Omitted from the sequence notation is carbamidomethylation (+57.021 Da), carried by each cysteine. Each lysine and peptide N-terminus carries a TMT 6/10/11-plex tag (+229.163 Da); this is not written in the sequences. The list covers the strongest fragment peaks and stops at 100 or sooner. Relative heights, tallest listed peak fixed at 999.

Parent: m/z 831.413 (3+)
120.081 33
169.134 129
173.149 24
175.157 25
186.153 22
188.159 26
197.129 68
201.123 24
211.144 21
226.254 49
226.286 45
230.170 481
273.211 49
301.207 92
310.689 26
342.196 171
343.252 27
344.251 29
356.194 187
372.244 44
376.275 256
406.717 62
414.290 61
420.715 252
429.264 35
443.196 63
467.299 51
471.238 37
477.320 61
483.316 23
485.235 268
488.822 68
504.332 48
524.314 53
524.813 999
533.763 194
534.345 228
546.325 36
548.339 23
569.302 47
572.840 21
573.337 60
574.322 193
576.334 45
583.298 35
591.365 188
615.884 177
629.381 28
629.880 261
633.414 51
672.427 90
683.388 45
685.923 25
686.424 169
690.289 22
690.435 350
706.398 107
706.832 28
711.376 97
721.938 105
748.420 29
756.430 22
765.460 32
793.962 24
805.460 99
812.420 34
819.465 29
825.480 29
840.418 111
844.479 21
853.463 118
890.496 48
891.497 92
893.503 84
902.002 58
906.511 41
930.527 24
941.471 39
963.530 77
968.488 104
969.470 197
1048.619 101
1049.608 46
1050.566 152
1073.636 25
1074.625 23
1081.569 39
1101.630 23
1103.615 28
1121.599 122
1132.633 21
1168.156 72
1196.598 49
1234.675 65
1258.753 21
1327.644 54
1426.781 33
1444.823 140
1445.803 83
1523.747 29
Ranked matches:
  IACHEEPVMDLDFDSQK (prob. 99%)
Modified residues: only the fixed ones
Molecular formula: C102[13C]8H172N24[15N]2O35S2
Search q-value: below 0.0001
Neutral mass: 2491.217 Da
Order taken from the database: none
What each peak is:
* 120.081 = F immonium
* 230.170 = whole tag
* 343.252 = b1
* 356.194 = b4++
* 376.275 = y1
* 414.290 = b2
* 420.715 = b5++
* 443.196 = internal PVMD
* 485.235 = b6++
* 504.332 = y2
* 533.763 = b7++
* 546.325 = a3
* 574.322 = b3
* 583.298 = b8++
* 591.365 = y3
* 683.388 = a4
* 706.398 = y4
* 711.376 = b4
* 840.418 = b5
* 853.463 = y5
* 941.471 = a6
* 968.488 = y6
* 969.470 = b6
* 1081.569 = y7
* 1196.598 = y8
* 1327.644 = y9
* 1523.747 = y11

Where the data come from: The origin of the sample is Homo sapiens. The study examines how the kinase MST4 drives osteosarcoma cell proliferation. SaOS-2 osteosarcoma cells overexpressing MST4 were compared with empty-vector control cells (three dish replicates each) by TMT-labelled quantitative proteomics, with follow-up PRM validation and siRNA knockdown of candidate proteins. Sample conditions: strain: SaOS-2; material: osteosarcoma cells; tmt mix: MST4 overexpression and empty vector control, three replicates each. Digestion enzyme: trypsin. Acquisition details: instrument Orbitrap Fusion, fragmentation HCD.